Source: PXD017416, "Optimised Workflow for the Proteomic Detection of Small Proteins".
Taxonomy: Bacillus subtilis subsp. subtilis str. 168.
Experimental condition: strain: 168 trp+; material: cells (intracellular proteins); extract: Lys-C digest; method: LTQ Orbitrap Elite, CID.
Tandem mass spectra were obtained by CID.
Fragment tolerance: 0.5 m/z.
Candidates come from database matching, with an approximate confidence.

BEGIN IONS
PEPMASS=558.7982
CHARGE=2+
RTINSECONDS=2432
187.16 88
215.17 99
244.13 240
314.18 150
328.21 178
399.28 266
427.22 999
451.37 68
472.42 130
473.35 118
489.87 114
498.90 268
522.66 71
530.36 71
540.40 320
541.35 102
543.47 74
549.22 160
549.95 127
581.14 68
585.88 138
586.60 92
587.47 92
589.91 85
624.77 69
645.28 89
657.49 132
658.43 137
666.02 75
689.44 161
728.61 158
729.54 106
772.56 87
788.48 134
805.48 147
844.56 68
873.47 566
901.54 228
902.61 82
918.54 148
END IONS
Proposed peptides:
1) PTIFADLDPK: confident, 99%
Formula: C52H81N11O16; Monoisotopic mass: 1115.5863 Da; Error: -4.0 ppm; Share of listed intensity explained: 32%; Bonds covered: 6 of 9; Source protein: 1-pyrroline-5-carboxylate dehydrogenase 2 (putC, P94391); Location: 400-409; Species: Bacillus subtilis; Neutral mass: 1115.582 Da; Order taken from the database: P1-T2, L7-D8, P9-K10
Explained peaks: y2 244.13, y4 472.42, y6 658.43, y7 805.48, y8 918.54, b5 530.36, b6 645.28, b8 873.47, y7-NH3 788.48, y8-NH3 901.54, precursor-H2O++ 549.95, y8-NH3 iso1 902.61